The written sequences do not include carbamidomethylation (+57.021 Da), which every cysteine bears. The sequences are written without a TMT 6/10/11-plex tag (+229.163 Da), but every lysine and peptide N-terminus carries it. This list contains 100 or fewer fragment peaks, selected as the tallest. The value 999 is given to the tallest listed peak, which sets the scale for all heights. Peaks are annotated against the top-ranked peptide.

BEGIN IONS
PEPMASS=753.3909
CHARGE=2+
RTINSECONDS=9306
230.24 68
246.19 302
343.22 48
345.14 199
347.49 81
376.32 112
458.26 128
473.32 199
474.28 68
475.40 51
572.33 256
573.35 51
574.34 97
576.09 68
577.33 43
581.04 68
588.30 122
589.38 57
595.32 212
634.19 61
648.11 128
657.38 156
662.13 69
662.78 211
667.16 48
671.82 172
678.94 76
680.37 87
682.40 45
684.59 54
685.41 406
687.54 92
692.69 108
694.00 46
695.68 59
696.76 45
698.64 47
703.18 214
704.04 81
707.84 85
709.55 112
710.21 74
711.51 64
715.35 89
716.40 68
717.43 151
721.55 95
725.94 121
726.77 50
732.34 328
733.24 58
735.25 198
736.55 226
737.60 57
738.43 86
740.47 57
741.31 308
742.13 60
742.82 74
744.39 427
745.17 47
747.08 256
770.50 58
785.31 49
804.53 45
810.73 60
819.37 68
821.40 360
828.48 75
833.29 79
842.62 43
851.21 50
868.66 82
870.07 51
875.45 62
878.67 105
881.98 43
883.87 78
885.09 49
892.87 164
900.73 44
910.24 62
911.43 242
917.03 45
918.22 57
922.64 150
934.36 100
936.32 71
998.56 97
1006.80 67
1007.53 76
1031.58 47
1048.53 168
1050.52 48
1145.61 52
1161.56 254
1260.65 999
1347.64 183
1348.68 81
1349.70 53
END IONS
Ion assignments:
- 246.19: y2 +AR
- 595.32: y5 +SFD
- 821.40: y7 +PE
- 934.36: y8 +L
- 1048.53: y9 +N
- 1161.56: y10 +I
- 345.14: b1 +D
- 458.26: b2 +I
- 572.33: b3 +N
- 685.41: b4 +L
- 911.43: b6 +PE
- 998.56: b7 +S
- 1145.61: b8 +F
- 1260.65: b9 +D
- 343.22: y3-H2O
- 1031.58: y9-NH3
- 657.38: a4
- 744.39: precursor-H2O++
- 573.35: b3 13C
Leading candidate: DINLPESFDAR
Probability: 99%
Lower-ranked matches: -
Modifications: only the fixed ones | Chemical formula: C63[13C]4H105N16[15N]O22 | Monoisotopic mass: 1504.7725 Da | Explained intensity: 38% | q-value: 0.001 | Precursor neutral mass: 1504.767 Da | Specificity: one end was not made by the enzyme | Order not shown by the fragments: P5-E6, A10-R11

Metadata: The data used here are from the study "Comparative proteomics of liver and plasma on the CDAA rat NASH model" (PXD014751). The sample was obtained from Rattus norvegicus. Sample conditions: strain: Han Wistar (RjHan:WI); time: 12 weeks on diet; diet: CDAA and CSAA animals mixed in one TMT plex. Protein cleavage by trypsin. Run on Orbitrap Fusion Lumos, fragmented with CID. Fragments were measured at unit resolution, so match them within 0.5 m/z.